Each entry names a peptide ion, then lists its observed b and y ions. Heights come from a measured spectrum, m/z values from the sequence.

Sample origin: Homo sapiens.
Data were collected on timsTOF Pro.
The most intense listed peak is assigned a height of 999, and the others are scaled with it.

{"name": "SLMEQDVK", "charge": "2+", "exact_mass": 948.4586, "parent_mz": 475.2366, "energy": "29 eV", "peakList": [[246.181, 519, "y2"], [332.164, 200, "b3"], [361.208, 339, "y3"], [461.206, 436, "b4"], [489.267, 349, "y4"], [618.309, 864, "y5"], [749.350, 999, "y6"], [862.434, 166, "y7"]]}

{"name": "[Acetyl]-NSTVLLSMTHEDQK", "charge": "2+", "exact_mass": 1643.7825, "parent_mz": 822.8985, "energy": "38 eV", "peakList": [[244.093, 999, "b2"], [444.209, 889, "b4"], [519.241, 241, "y4"], [557.293, 394, "b5"], [656.300, 368, "y5"], [757.348, 232, "y6"], [1088.504, 259, "y9"], [1201.588, 215, "y10"]]}

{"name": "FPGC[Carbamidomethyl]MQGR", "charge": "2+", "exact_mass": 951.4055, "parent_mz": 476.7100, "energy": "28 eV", "peakList": [[360.199, 350, "y3"], [491.239, 448, "y4"], [651.270, 331, "y5"], [708.292, 999, "y6"], [805.344, 251, "y7"]]}